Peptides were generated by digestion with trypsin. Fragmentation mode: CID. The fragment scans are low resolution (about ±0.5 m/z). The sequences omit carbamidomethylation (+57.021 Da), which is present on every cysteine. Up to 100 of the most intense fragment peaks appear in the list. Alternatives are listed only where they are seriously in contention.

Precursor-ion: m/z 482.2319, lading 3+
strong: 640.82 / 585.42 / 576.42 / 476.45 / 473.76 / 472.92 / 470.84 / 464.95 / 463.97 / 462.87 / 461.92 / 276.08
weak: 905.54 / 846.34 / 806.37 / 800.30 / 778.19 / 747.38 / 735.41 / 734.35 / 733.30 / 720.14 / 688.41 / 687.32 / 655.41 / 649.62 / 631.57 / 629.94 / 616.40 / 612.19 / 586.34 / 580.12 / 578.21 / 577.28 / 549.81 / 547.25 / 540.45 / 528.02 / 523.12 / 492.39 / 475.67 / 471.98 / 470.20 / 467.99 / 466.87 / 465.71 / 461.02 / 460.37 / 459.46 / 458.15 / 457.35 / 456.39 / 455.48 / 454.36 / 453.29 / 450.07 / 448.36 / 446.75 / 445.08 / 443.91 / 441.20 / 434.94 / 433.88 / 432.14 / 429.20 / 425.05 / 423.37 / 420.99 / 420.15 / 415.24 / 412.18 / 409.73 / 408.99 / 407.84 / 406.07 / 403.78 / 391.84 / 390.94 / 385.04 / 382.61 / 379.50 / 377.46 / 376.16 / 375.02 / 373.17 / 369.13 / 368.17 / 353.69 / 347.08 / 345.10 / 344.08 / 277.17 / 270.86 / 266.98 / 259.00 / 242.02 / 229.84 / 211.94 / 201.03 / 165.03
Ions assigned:
276.08,b2
347.08,b3
412.18,y4
461.92,b4
476.45,precursor-H2O 3+
576.42,y11-H2O 2+
585.42,y11 2+
649.62,y12 2+ or b12 2+
905.54,b8
Ranking:
#1 FQADVQTDQGAHK (98%)
Modifications: none
Chemical formula: C61H93N19O22
Share of listed intensity explained: 32%
Observed mass: 1443.674 Da
Order not fixed by the main ion series: F1-Q2, V5-D8, G10-K13